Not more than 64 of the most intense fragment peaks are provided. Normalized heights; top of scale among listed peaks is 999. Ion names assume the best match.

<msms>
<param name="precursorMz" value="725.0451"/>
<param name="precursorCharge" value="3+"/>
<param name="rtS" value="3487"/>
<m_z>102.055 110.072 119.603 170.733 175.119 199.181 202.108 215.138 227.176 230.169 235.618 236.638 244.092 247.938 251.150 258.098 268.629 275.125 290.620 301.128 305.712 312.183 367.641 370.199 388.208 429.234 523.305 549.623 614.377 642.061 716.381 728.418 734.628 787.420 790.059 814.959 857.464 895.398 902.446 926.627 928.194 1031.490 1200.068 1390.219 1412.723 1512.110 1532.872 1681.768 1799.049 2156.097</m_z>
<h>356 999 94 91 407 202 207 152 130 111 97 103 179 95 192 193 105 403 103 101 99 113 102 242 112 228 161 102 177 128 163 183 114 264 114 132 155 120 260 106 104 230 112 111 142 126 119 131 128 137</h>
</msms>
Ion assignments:
| m/z | ion |
|---|---|
| 102.055 | E immonium |
| 110.072 | H immonium |
| 175.119 | y1 |
| 199.181 | internal LI-CO |
| 215.138 | internal TL |
| 227.176 | internal LI |
| 244.092 | internal NE |
| 251.150 | b4++ |
| 275.125 | b2 |
| 301.128 | internal HY |
| 370.199 | b3-H2O |
| 388.208 | b3 |
| 429.234 | b7++ |
| 614.377 | b5 |
| 716.381 | y6 |
| 728.418 | b6 |
| 787.420 | y7 |
| 857.464 | b7 |
| 902.446 | y8 |
| 1031.490 | y9 |
Suggested sequence: HHLIINEATLEDAGHYALR - near certain
Calculated monoisotopic mass: 2172.1076 Da | Share of listed intensity explained: 59% | Bond coverage: 11 of 18 | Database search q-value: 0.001 | Protein's organism: Oryctolagus cuniculus | Observed mass: 2172.113 Da

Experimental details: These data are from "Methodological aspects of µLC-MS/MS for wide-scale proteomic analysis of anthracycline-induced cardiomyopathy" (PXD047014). Taxonomy: Oryctolagus cuniculus. Sample details: strain: New Zealand White; material: left ventricular myocardium; tmt channels: daunorubicin-treated and saline control, 3 animals each. Protease for the digest: trypsin. Acquired on Q Exactive with HCD.